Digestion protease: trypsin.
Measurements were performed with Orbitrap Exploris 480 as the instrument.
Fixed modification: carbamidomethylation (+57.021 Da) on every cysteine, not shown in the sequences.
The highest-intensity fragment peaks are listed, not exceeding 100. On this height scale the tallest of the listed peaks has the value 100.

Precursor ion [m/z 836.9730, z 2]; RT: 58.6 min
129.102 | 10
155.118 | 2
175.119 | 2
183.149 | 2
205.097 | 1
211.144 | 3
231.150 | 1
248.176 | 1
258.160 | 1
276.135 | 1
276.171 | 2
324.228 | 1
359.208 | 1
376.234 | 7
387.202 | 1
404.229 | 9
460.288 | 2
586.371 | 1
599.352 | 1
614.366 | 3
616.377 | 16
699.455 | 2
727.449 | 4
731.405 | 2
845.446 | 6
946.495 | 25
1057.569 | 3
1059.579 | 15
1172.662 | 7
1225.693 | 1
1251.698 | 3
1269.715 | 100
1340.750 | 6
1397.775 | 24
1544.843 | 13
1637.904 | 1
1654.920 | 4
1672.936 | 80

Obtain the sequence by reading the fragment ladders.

Neutral precursor mass: 1671.931 Da, from m/z 836.9730 at charge 2+.

y series, read from the C-terminus, starting from water plus a proton (19.018):
y1 175.119: +156.101 = R
y ion 460.288: +285.169 = a stretch of undetermined residues
y ion 616.377: +156.089 = a gap that may be R, or G + V (this step gives no order)
y ion 731.405: +115.028 = D
y ion 845.446: +114.041 = N
y ion 946.495: +101.049 = T
y ion 1059.579: +113.084 = L/I
y ion 1172.662: +113.083 = L/I
y ion 1269.715: +97.053 = P
y ion 1340.750: +71.035 = A
y ion 1397.775: +57.025 = G
y ion 1544.843: +147.068 = F
From the final y ion to the whole peptide (MH+): 128.10 = K

b ladder, read from the N-terminal end, beginning with a proton (1.007):
b2 276.171: +275.164 = a gap that may be F + K (this step gives no order)
b ion 404.229: +128.058 = a gap that may be Q, or A + G (this step gives no order)
b ion 614.366: +210.137 = a gap that may be L/I + P (this step gives no order)
b ion 727.449: +113.083 = L/I
b ion 1057.569: +330.120 = a stretch of undetermined residues

Combined: KFGAPLLTND<156.089><285.169>R. These steps give only the mass of each gap. Each L may be isoleucine.

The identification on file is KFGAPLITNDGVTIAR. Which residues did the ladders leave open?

GV weighs 156.090, for the gap of 156.089.
TIA weighs 285.169, for the gap of 285.169.
The peptide's calculated mass is 1671.931 Da.

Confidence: very strong, 99%
Ions assigned:
| m/z | ion |
|---|---|
| 175.119 | y1 |
| 183.149 | PL-28 internal |
| 205.097 | FG internal |
| 211.144 | PL internal |
| 248.176 | a2 |
| 258.160 | b2-18 |
| 276.135 | FGA internal |
| 276.171 | b2 |
| 324.228 | PLI internal |
| 376.234 | a4 |
| 387.202 | b4-17 |
| 404.229 | b4 |
| 460.288 | y4 |
| 586.371 | a6 |
| 599.352 | y6-17 |
| 614.366 | b6 |
| 616.377 | y6 |
| 699.455 | a7 |
| 727.449 | b7 |
| 731.405 | y7 |
| 845.446 | y8 |
| 946.495 | y9 |
| 1057.569 | b10 |
| 1059.579 | y10 |
| 1172.662 | y11 |
| 1251.698 | y12-18 |
| 1269.715 | y12 |
| 1340.750 | y13 |
| 1397.775 | y14 |
| 1544.843 | y15 |
| 1672.936 | parent |